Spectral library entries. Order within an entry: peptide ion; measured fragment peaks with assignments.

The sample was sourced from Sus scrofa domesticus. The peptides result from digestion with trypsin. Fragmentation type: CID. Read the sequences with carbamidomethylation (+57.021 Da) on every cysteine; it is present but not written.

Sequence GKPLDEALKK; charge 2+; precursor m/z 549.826
70.064:14.8 (imm(P))
84.080:13.9 (imm(K-NH3))
86.096:2.7 (imm(L/I))
129.101:100.0 (y1-H2O)
141.101:5.3
147.110:6.5 (y1)
160.041:2.8
168.109:3.1
178.053:3.4
183.146:9.9
186.122:44.1 (b2)
210.023:6.1
211.139:3.2
245.074:2.3 (DE internal)
266.148:2.7 (b3-NH3)
283.174:2.8 (b3)
291.046:2.3
326.171:5.3 (PLD internal)
388.291:2.3 (y3)
457.270:39.9 (y8²⁺)
514.349:2.3
522.300:3.5
525.972:2.4
526.250:4.0 (PLDEA internal)
541.326:3.2
552.298:3.6
552.784:3.4
553.083:2.5
553.308:3.9
588.371:6.2 (y5)
611.333:2.5
639.337:3.0
640.344:3.4
658.389:3.0
695.870:2.3
703.395:9.7 (y6)
704.409:3.2
816.479:3.4 (y7)
913.534:31.3 (y8)
1023.767:2.5
Match confidence: 99%

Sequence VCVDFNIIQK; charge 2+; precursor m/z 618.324
70.063:22.1
72.079:100.0 (imm(V))
84.043:20.1 (imm(Q-NH3))
84.079:13.2 (imm(K-NH3))
86.095:60.4 (imm(L/I))
102.053:23.1
117.099:57.5
120.080:19.4 (imm(F))
129.103:25.9
131.086:13.3
136.074:15.7
143.117:14.3
147.113:15.2 (y1)
155.079:26.2
178.053:13.0
185.090:14.0
187.087:13.3
226.157:13.1
228.135:12.7
232.108:28.1 (a2)
235.105:13.9
243.080:31.1
250.118:12.8
260.104:62.5 (b2)
275.165:19.3 (y2)
377.144:21.8 (DFN internal)
379.706:13.3
388.251:22.8 (y3)
568.785:13.4 (y9²⁺)
583.970:13.9
594.290:16.8
621.019:14.1
640.074:14.5
668.834:12.7
788.394:14.5
810.088:13.1
877.476:22.6 (y7)
976.540:45.1 (y8)
977.557:36.6
978.543:14.5
Match confidence: 99%